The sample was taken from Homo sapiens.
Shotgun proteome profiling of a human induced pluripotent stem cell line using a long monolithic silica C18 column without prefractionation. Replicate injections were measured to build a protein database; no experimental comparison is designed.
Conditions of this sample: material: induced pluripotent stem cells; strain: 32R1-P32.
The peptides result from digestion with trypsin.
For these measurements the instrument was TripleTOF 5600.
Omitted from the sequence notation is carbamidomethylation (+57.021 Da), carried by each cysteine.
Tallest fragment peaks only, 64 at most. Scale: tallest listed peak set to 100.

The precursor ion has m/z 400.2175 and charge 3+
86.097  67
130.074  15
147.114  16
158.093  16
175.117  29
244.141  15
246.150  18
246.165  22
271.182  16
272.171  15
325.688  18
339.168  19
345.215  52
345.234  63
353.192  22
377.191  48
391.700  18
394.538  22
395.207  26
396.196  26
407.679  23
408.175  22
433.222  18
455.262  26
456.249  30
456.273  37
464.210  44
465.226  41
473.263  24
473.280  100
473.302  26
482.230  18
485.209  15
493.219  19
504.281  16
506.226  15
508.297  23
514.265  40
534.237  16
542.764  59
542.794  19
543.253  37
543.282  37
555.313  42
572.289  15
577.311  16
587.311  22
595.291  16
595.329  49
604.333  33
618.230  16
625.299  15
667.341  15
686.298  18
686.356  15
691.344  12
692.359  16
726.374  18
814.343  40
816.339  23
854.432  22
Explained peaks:
y(1) +R 175.12
y(3) +VA 345.23
y(4) +Q 473.28
y(5) +M 604.33
b(3) +KHE 395.21
b(4) +I 508.30
b(5) +S 595.33
b(6) +M 726.37
b(7) +Q 854.43
y(1)-NH3 158.09
y(5)-NH3 587.31
b(3)-H2O 377.19
b(5)-H2O 577.31
precursor-NH3^3 394.54
immonium L/I 86.10
Proposed peptide: KHEISMQVAR 95%
Chemical formula: C50H87N17O15S
Calculated monoisotopic mass: 1197.6288 Da
Precursor error: +1.5 ppm
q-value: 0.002
Order taken from the database: K1-E3, V8-A9